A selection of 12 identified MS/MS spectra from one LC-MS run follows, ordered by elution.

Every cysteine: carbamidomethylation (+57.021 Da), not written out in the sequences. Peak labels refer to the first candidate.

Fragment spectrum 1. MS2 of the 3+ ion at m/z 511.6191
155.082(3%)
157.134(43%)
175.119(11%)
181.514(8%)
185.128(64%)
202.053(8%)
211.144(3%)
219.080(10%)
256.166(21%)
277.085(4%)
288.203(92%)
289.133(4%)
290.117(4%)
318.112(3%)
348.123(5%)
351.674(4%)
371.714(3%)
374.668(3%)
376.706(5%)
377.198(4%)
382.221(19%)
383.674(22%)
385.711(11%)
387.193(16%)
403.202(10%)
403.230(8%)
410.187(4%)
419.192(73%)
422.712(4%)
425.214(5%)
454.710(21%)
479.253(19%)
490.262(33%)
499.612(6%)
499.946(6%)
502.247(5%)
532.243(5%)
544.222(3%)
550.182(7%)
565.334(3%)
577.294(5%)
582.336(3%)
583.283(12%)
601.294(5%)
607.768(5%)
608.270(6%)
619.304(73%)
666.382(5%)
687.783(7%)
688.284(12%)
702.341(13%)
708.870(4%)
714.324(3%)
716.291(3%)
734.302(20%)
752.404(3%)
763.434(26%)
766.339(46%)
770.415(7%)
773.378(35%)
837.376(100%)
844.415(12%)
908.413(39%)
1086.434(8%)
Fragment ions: 376.706 is b7-H2O++; 377.198 is b7-NH3++; 382.221 is y7++; 385.711 is b7++; 565.334 is y5; 582.336 is b5; 666.382 is y6; 752.404 is b7-H2O; 763.434 is y7; 770.415 is b7
Best candidate: KRPAESTPTTLGFK [90%]
Molecular formula: C68H113N19O21 | Calculated monoisotopic mass: 1531.8358 Da | Intensity explained: 8% | Cleavages seen: 4 of 13 | Source protein: Uncharacterized protein (CHLRE_02g085950v5, A0A2K3E0W8) | Precursor neutral mass: 1531.835 Da

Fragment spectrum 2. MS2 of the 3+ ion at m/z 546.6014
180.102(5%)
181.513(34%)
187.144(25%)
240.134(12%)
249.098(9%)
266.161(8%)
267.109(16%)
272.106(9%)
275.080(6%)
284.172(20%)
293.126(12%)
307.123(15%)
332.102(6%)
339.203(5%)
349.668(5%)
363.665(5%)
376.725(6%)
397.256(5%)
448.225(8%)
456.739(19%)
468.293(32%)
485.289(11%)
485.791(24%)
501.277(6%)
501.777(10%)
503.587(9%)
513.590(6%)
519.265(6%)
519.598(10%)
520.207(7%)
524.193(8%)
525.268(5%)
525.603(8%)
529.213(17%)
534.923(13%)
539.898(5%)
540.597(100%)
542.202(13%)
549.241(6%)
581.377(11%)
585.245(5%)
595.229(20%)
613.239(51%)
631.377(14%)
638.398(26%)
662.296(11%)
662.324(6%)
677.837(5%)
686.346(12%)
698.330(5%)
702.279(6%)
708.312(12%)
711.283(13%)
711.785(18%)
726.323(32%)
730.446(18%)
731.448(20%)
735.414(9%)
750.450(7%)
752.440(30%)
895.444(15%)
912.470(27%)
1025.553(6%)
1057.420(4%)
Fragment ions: 249.098 is b2-H2O; 266.161 is y2-H2O; 267.109 is b2; 275.080 is internal-CN; 284.172 is y2; 307.123 is b6++; 332.102 is internal-CNG; 363.665 is b7++; 376.725 is y7++; 397.256 is y3; 448.225 is y8-NH3++; 456.739 is y8++; 468.293 is y4; 503.587 is y14+++; 520.207 is b10-H2O++; 524.193 is b5-H2O; 525.268 is precursor-CH4SO+++; 525.603 is precursor-CH4SO+++ M+1; 529.213 is b10++; 540.597 is precursor-H2O+++; 542.202 is b5; 549.241 is b6-CH4SO; 581.377 is y5; 585.245 is a6; 595.229 is b6-H2O; 613.239 is b6; 638.398 is y6; 662.324 is b7-CH4SO; 677.837 is y13-NH3++; 686.346 is y13++; 698.330 is a7; 708.312 is b7-H2O; 726.323 is b7; 735.414 is y7-NH3; 752.440 is y7; 895.444 is y8-NH3; 912.470 is y8; 1025.553 is y9; 1057.420 is b10
Best candidate: EHAM[Oxidation]GAICNGIALHK [99%]
Molecular formula: C68H112N22O21S2 | Calculated monoisotopic mass: 1636.7814 Da | Intensity explained: 67% | Cleavages seen: 11 of 14 | Source protein: transketolase (CHLRE_02g080200v5, A8IAN1) | Precursor neutral mass: 1636.782 Da

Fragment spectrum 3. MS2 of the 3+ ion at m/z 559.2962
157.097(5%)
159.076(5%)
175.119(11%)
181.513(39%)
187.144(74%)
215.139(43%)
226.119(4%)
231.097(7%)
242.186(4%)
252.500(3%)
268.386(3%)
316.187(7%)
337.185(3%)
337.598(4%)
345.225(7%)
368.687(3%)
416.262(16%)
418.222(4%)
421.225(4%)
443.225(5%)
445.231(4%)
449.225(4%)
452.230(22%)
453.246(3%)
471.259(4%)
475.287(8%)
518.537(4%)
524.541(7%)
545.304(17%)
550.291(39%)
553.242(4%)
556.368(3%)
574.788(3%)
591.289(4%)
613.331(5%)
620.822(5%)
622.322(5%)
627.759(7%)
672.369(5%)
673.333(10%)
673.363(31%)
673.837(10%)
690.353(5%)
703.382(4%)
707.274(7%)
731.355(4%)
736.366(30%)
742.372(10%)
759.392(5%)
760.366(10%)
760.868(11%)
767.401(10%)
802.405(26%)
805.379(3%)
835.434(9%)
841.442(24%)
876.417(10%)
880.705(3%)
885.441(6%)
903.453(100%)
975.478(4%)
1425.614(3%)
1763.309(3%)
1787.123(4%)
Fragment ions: 368.687 is y7++; 418.222 is y8++; 421.225 is b8++; 475.287 is y5; 613.331 is b6; 622.322 is y6; 672.369 is y7-CH4SO; 736.366 is y7; 742.372 is b7; 767.401 is y14++; 835.434 is y8; 841.442 is b8
Best candidate: AAENKVEVVNM[Oxidation]AGTVK [90%]
Molecular formula: C70H122N20O25S | Calculated monoisotopic mass: 1674.8611 Da | Intensity explained: 16% | Cleavages seen: 7 of 15 | Precursor neutral mass: 1674.867 Da

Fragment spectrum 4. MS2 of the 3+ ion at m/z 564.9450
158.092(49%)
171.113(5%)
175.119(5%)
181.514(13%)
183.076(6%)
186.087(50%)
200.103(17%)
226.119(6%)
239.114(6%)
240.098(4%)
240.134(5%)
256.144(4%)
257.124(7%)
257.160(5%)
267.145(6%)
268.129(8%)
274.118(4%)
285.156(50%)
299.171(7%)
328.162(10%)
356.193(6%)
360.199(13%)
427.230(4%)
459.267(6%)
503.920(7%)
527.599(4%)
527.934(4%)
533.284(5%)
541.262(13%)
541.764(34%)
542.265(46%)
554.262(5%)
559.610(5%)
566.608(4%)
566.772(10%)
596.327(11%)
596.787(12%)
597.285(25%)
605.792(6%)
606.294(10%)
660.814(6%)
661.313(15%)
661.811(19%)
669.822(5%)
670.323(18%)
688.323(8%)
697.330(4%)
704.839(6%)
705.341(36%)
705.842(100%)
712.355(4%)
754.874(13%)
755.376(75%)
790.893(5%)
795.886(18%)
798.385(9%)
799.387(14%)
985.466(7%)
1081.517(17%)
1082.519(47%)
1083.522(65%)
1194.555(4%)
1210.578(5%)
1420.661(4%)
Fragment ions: 158.092 is a2; 175.119 is y1; 186.087 is b2; 257.160 is a3; 267.145 is b3-H2O; 268.129 is b3-NH3; 285.156 is b3; 299.171 is internal-VAQ; 328.162 is internal-AQQ; 356.193 is b4; 360.199 is y3; 427.230 is internal-VAQQ; 459.267 is y4; 541.262 is y9++; 596.327 is y5; 704.839 is y12++; 798.385 is y7; 1081.517 is y9
Best candidate: NAVAQQPWSDHVGQR [99%]
Molecular formula: C72H109N25O23 | Calculated monoisotopic mass: 1691.8128 Da | Intensity explained: 28% | Cleavages seen: 9 of 14 | Source protein: GH16 domain-containing protein (CHLRE_12g509200v5, A0A2K3D2P5) | Precursor neutral mass: 1691.813 Da

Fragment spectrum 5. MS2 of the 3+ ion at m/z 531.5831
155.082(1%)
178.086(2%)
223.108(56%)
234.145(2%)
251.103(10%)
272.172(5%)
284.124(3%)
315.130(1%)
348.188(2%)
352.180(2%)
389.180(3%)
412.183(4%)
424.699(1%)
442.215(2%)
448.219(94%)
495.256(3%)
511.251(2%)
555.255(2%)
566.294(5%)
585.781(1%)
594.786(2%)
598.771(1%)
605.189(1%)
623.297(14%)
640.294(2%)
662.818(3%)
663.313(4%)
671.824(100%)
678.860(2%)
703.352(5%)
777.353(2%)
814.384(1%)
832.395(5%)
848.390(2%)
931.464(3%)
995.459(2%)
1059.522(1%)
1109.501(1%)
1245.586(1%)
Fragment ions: 155.082 is internal-PG; 223.108 is a2; 234.145 is y2; 251.103 is b2; 284.124 is internal-PGE; 315.130 is internal-GEQ; 348.188 is y3; 352.180 is y6++; 412.183 is internal-PGEQ; 448.219 is y12+++; 495.256 is y4; 511.251 is internal-PGEQV; 566.294 is y5; 585.781 is y10-H2O++; 594.786 is y10++; 623.297 is y11++; 640.294 is internal-PGEQVE; 662.818 is y12-H2O++; 663.313 is y12-NH3++; 671.824 is y12++; 703.352 is y6; 814.384 is y7-H2O; 832.395 is y7; 931.464 is y8; 1059.522 is y9; 1245.586 is y11
Best candidate: SYPGEQVEHAFNSK [99%]
Molecular formula: C70H101N19O24 | Calculated monoisotopic mass: 1591.7267 Da | Intensity explained: 93% | Cleavages seen: 11 of 13 | Source protein: Protein Flattop homolog (CFAP126, A8IVJ1) | Precursor neutral mass: 1591.727 Da

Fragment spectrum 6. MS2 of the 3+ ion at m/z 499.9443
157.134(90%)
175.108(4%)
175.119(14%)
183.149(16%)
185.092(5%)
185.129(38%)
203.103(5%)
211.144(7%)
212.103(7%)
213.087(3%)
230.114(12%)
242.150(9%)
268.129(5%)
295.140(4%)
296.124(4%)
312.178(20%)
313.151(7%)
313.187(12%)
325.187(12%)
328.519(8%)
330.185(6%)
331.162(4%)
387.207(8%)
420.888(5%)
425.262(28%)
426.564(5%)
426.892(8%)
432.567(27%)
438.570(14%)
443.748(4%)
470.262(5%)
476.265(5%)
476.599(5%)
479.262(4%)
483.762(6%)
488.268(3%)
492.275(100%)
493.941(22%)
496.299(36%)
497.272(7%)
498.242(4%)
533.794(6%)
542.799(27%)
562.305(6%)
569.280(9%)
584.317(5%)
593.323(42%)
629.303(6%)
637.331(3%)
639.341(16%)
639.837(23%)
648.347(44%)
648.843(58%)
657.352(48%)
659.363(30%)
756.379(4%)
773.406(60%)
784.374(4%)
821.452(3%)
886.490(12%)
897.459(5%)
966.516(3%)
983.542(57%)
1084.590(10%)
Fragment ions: 157.134 is a2; 175.108 is internal-TT-CO; 175.119 is y1; 183.149 is internal-PI-CO; 185.092 is internal-TT-H2O; 185.129 is b2; 203.103 is internal-TT; 211.144 is internal-PI; 212.103 is internal-QT-H2O; 230.114 is internal-QT; 242.150 is internal-LQ; 312.178 is y2; 313.151 is internal-QTT-H2O; 313.187 is b3; 325.187 is internal-PIN; 330.185 is y5++; 331.162 is internal-QTT; 387.207 is y6++; 425.262 is y3; 438.570 is y11+++; 443.748 is y7++; 476.265 is y12+++; 476.599 is y12+++ M+1; 483.762 is y8-NH3++; 492.275 is y8++; 493.941 is precursor-H2O+++; 496.299 is y4; 497.272 is b5-H2O; 533.794 is y9-H2O++; 542.799 is y9++; 584.317 is y10-H2O++; 593.323 is y10++; 648.347 is y11-H2O++; 648.843 is y11-NH3++; 657.352 is y11++; 659.363 is y5; 756.379 is y6-NH3; 773.406 is y6; 821.452 is b8-H2O; 886.490 is y7; 966.516 is y8-NH3; 983.542 is y8; 1084.590 is y9
Best candidate: ALQTTPINYAIHR [99%]
Molecular formula: C67H108N20O19 | Calculated monoisotopic mass: 1496.8100 Da | Intensity explained: 85% | Cleavages seen: 12 of 12 | Source protein: Uncharacterized protein (CHLRE_12g496100v5, A8JGP1) | Precursor neutral mass: 1496.811 Da

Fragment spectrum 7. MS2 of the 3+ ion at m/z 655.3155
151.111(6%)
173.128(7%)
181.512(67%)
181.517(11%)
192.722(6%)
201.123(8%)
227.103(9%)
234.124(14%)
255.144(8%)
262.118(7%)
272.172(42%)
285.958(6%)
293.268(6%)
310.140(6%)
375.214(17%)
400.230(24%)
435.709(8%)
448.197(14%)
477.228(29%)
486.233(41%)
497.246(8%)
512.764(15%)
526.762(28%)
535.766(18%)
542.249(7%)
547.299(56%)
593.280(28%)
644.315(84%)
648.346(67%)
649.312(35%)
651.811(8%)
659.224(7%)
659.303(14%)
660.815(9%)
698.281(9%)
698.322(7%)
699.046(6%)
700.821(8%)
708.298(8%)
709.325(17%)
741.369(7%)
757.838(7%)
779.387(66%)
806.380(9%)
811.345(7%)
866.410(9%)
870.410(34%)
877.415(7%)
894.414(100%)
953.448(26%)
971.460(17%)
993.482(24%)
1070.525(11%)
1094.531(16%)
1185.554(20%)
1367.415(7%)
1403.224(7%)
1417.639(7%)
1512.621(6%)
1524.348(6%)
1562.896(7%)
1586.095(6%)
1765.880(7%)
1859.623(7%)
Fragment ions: 173.128 is internal-TV-CO; 201.123 is internal-TV; 227.103 is internal-PE; 255.144 is y2-NH3; 272.172 is y2; 375.214 is b3; 400.230 is y3; 435.709 is b8++; 477.228 is b9-H2O++; 486.233 is b9++; 497.246 is y8++; 526.762 is b10-H2O++; 535.766 is b10++; 542.249 is internal-PETVD; 547.299 is y4; 593.280 is b11++; 644.315 is b6; 648.346 is y5; 649.312 is precursor-H2O+++; 651.811 is y11-H2O++; 660.815 is y11++; 709.325 is b13++; 741.369 is b7; 779.387 is y6; 870.410 is b8; 894.414 is y7; 953.448 is b9-H2O; 971.460 is b9; 993.482 is y8; 1070.525 is b10; 1094.531 is y9; 1185.554 is b11; 1417.639 is b13
Best candidate: FARPGDPETVDMTFQPR [99%]
Molecular formula: C86H130N24O27S | Calculated monoisotopic mass: 1962.9258 Da | Intensity explained: 74% | Cleavages seen: 11 of 16 | Source protein: SAM domain-containing protein (CHLRE_01g004550v5, A0A2K3E531) | Precursor neutral mass: 1962.925 Da

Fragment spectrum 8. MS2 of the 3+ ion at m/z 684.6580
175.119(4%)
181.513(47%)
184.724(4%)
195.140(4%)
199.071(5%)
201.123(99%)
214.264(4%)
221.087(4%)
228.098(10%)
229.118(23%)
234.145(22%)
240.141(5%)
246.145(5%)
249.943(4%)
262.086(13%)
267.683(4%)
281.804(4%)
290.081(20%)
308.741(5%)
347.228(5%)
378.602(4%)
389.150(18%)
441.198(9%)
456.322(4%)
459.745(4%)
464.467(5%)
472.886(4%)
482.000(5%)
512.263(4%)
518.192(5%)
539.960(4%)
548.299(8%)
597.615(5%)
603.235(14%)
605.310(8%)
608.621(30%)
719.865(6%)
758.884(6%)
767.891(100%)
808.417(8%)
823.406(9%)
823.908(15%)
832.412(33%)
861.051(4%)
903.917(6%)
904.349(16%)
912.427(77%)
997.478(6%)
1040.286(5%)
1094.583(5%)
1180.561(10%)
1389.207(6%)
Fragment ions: 201.123 is a2; 229.118 is b2; 234.145 is y2; 262.086 is internal-CE-CO; 290.081 is internal-CE; 347.228 is y3; 389.150 is b3; 441.198 is internal-PLDD; 518.192 is b4; 605.310 is y11++; 608.621 is y16+++; 758.884 is y14-H2O++; 767.891 is y14++; 808.417 is y7; 823.406 is y15-H2O++; 823.908 is y15-H2O++ M+1; 832.412 is y15++; 903.917 is y16-NH3++; 912.427 is y16++; 1094.583 is y10
Best candidate: DICEPLDDGTKDQAFISK [90%]
Molecular formula: C87H138N22O33S | Calculated monoisotopic mass: 2050.9517 Da | Intensity explained: 70% | Cleavages seen: 8 of 17 | Source protein: Guanosine nucleotide diphosphate dissociation inhibitor (CHLRE_09g388467v5, A8J146) | Precursor neutral mass: 2050.952 Da

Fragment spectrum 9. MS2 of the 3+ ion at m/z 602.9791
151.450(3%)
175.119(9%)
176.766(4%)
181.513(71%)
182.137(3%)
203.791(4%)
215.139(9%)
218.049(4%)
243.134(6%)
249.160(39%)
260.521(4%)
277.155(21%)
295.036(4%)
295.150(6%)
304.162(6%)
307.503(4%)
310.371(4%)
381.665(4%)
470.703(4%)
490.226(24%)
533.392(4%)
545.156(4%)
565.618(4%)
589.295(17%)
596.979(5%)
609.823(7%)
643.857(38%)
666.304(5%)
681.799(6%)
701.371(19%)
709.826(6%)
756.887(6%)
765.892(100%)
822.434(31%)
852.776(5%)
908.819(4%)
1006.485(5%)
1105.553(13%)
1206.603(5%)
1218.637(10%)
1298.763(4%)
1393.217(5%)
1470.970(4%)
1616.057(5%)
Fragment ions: 175.119 is y1; 215.139 is internal-LE-CO; 243.134 is internal-LE; 249.160 is a2; 277.155 is b2; 295.150 is y5++; 304.162 is y2; 490.226 is y4; 589.295 is y5; 596.979 is precursor-H2O+++; 609.823 is b10++; 643.857 is y11++; 701.371 is y12++; 756.887 is y13-H2O++; 765.892 is y13++; 822.434 is y14++; 1006.485 is b8; 1105.553 is b9; 1218.637 is b10
Best candidate: YLEDIRSEVLVGEER [99%]
Molecular formula: C78H127N21O28 | Calculated monoisotopic mass: 1805.9159 Da | Intensity explained: 68% | Cleavages seen: 10 of 14 | Source protein: Chloroplast nucleosome assembly protein-like (cnapl, A2BCY1) | Precursor neutral mass: 1805.915 Da

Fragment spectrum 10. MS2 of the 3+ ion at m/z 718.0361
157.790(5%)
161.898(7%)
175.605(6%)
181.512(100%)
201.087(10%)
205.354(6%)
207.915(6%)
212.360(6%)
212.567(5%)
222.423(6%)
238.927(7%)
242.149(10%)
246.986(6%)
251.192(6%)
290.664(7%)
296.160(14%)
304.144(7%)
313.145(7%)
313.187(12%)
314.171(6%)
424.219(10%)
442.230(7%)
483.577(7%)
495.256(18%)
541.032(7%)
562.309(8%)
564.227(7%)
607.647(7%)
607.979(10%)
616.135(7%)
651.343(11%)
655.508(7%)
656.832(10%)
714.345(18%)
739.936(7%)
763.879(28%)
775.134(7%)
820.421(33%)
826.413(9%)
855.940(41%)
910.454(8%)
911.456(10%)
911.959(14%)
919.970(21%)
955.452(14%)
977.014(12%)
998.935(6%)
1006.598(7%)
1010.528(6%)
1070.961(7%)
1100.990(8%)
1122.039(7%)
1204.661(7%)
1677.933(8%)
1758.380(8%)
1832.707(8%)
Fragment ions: 201.087 is b2; 296.160 is b3-H2O; 313.187 is internal-ALQ; 314.171 is b3; 424.219 is b4-H2O; 442.230 is b4; 495.256 is b5-H2O; 651.343 is y17+++; 656.832 is y11++; 714.345 is y12++; 763.879 is y13++; 820.421 is y14++; 826.413 is y7; 855.940 is y15++; 911.456 is y16-NH3++; 911.959 is y16-NH3++ M+1; 919.970 is y16++; 955.452 is y8
Best candidate: EALQALVDKTQEYCTGVVK [99%]
Molecular formula: C93H154N24O32S | Calculated monoisotopic mass: 2151.0882 Da | Intensity explained: 44% | Cleavages seen: 9 of 18 | Source protein: argininosuccinate synthase (CHLRE_09g416050v5, A8J506) | Precursor neutral mass: 2151.086 Da

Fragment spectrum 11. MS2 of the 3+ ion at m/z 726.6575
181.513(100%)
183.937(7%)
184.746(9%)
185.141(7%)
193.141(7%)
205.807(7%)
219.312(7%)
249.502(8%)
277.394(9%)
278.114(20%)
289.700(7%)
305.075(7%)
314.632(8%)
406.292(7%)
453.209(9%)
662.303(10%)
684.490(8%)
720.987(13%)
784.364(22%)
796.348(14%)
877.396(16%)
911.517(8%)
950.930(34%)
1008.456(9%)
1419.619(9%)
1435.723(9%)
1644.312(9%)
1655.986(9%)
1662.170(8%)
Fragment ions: 278.114 is b2; 453.209 is y3; 662.303 is y11++; 720.987 is precursor-NH3+++; 784.364 is y13++; 796.348 is y6; 877.396 is y15++; 950.930 is y16++
Best candidate: YNFGEIMYGGHIVEDYDR [90%]
Molecular formula: C98H136N24O31S | Calculated monoisotopic mass: 2176.9524 Da | Intensity explained: 35% | Cleavages seen: 6 of 17 | Precursor neutral mass: 2176.951 Da

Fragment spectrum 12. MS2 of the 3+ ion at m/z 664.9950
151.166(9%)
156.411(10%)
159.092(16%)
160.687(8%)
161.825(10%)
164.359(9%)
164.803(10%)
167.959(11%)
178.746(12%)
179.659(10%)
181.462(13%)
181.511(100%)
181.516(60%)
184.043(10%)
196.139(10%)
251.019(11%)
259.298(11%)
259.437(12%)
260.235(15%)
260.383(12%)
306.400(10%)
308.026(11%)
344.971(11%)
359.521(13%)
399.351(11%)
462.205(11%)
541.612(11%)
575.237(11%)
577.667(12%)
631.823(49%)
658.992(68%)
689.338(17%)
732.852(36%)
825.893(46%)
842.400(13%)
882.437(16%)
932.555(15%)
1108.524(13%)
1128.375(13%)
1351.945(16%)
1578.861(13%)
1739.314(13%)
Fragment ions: 159.092 is Imm-W; 631.823 is y11++; 658.992 is precursor-H2O+++; 689.338 is y12++; 732.852 is y13++; 825.893 is y14++; 882.437 is y15++
Best candidate: QTLWSDIRTDIMEEGAK [90%]
Molecular formula: C85H137N23O30S | Calculated monoisotopic mass: 1991.9622 Da | Intensity explained: 32% | Cleavages seen: 5 of 16 | Precursor neutral mass: 1991.963 Da

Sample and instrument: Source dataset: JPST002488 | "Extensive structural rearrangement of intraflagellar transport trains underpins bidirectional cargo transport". The sample analysed here came from Chlamydomonas reinhardtii. The study determines the structure of retrograde intraflagellar transport trains in Chlamydomonas cilia using cryo-electron tomography and in situ cross-linking mass spectrometry. Cilia from a temperature-sensitive dynein-2 mutant, shifted to the restrictive temperature to enrich retrograde trains, were cross-linked with DSSO during deciliation. Size-exclusion fractions of the digest were analysed by LC-MS in two independent preparations. Deciliated cilia cross-linked in situ with 1 mM DSSO, acetone precipitated, reduced, alkylated, digested with trypsin/LysC, C18 desalted, fractionated by Superdex 30 size exclusion chromatography; Orbitrap Eclipse LC-MS with FAIMS at several compensation voltages. Conditions of this sample: strain: CC-4422 (dhc1b-3, mt+); genotype: dhc1b-3 temperature-sensitive dynein-2 heavy chain mutant; material: cilia; treatment: 34 °C for 10 hours, in situ DSSO cross-linking; medium: Tris-acetate-phosphate (TAP); extract: DSSO cross-linked peptides, size exclusion chromatography fraction; fraction: SEC B12. Proteolysis: trypsin. Measurements were performed with Orbitrap Eclipse as the instrument.